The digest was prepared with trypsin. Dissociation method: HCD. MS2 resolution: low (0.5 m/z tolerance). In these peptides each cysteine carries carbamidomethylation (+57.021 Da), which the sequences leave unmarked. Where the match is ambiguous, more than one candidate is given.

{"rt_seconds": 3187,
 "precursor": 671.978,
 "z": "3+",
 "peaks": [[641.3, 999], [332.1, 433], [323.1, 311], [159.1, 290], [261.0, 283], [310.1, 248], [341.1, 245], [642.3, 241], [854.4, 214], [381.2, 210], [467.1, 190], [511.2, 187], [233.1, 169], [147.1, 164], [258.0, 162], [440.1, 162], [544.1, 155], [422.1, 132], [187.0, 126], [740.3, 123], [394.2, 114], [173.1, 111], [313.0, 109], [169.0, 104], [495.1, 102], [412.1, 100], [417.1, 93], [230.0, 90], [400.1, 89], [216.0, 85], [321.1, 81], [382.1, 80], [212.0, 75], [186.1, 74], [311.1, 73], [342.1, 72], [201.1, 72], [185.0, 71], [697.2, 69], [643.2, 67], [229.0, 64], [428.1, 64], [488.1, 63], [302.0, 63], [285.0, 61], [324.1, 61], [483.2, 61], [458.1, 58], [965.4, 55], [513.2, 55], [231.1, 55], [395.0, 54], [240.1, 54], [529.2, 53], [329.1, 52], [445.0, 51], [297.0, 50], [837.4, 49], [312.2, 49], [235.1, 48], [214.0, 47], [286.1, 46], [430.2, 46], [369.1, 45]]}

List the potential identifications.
{"EGATVAWDDSQNVPYAYK": "confident"}

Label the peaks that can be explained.
y1+ +K 147.1; y2+ +Y 310.1; y3+ +A 381.2; y4+ +Y 544.1; y5+ +P 641.3; y5++ 321.1; y6+ +V 740.3; y7+ +N 854.4; b2+ +EG 187.0; b3+ +A 258.0; b5+ +TV 458.1; b6+ +A 529.2; y7-NH3+ 837.4; y8-NH3+ 965.4; b2-H2O+ 169.0; b3-H2O+ 240.1; b4-H2O+ 341.1; b5-H2O+ 440.1; b6-H2O+ 511.2; b7-H2O+ 697.2; a5+ 430.2; immonium W 159.1; y5+ isotope 642.3

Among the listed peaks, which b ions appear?
b2, b3, b5 and b6.